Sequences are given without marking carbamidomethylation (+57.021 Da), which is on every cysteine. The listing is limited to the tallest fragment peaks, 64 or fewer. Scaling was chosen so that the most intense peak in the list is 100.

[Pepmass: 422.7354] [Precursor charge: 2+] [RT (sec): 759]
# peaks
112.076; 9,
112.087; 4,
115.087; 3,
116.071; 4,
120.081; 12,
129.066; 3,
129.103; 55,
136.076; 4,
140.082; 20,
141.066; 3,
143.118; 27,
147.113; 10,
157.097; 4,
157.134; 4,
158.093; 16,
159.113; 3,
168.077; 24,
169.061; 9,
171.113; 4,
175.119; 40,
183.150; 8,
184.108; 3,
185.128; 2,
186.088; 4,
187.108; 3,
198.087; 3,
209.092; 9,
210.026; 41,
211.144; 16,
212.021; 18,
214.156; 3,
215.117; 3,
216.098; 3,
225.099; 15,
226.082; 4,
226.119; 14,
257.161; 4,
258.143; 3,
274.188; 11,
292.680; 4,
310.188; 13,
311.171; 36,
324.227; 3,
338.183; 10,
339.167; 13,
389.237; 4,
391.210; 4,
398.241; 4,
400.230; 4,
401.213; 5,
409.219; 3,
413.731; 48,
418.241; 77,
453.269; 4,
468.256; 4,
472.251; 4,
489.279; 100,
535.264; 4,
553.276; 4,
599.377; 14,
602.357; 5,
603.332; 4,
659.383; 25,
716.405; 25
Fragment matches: 175.119 y(1) +R | 274.188 y(2) +V | 418.241 y(4) +GS | 489.279 y(5) +A | 602.357 y(6) +L | 659.383 y(7) +G | 716.405 y(8) +G | 186.088 b(2) +QG | 257.161 y(2)-NH3 | 400.230 y(4)-H2O | 401.213 y(4)-NH3 | 472.251 y(5)-NH3 | 292.680 y(6)-H2O^2 | 168.077 b(2)-H2O | 169.061 b(2)-NH3 | 225.099 b(3)-H2O | 226.082 b(3)-NH3 | 338.183 b(4)-H2O | 339.167 b(4)-NH3 | 409.219 b(5)-H2O | 553.276 b(7)-H2O | 158.093 a(2) | 413.731 parent-H2O^2 | 129.066 int AG | 143.118 int GL-CO | 157.134 int LA-CO | 159.113 int SV-CO | 171.113 int GL | 185.128 int LA | 187.108 int SV | 198.087 int AGS-H2O | 216.098 int AGS | 112.087 imm(R-NH3)
Sequences that fit:
1. QGGLAGSVR | 99%
Formula: C34H61N13O12; Mass error: -0.0 ppm; Share of listed intensity explained: 60%; Bond coverage: 7 of 8; Protein's organism: Homo sapiens; Precursor neutral mass: 843.456 Da; Order taken from the database: G6-S7

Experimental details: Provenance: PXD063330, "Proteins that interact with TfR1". Sample from Homo sapiens. Sample details: material: cell lysate immunoprecipitate; genotype: stable Flag-TfR1 expression; treatment: anti-Flag pull-down (bait Flag-TfR1); extract: anti-Flag immunoprecipitation, gel-excised tryptic digest. Digested with trypsin. These are HCD spectra acquired on Q Exactive.